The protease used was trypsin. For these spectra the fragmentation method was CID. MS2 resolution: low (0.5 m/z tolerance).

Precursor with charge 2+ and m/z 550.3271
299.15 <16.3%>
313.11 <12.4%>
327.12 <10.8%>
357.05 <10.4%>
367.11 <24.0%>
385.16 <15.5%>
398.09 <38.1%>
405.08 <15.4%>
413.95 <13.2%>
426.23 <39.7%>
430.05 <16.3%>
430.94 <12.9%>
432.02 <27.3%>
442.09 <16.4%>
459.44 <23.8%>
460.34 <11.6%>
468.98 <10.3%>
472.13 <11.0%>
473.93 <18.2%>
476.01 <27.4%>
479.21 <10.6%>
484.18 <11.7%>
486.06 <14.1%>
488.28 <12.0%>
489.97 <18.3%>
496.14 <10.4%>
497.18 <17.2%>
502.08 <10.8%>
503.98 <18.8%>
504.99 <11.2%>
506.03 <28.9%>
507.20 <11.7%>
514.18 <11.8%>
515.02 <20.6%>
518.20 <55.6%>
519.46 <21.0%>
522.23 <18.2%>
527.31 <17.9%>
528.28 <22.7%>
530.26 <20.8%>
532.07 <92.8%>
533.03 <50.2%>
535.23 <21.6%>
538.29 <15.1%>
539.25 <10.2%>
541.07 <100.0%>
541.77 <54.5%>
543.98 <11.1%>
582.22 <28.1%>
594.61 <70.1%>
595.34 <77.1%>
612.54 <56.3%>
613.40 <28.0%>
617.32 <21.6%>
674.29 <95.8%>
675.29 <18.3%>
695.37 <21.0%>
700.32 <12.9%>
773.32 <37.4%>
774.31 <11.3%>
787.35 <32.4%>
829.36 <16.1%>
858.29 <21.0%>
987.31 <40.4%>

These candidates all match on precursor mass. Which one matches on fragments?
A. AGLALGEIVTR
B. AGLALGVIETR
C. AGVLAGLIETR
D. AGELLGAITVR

Answer B: AGLALGVIETR.

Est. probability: 0.99
Ions assigned: 405.08 (y3), 518.20 (y4), 617.32 (y5), 674.29 (y6), 787.35 (y7), 858.29 (y8), 313.11 (b4), 426.23 (b5), 582.22 (b7), 695.37 (b8), 541.07 (prec-18^2), 675.29 (y6 iso1)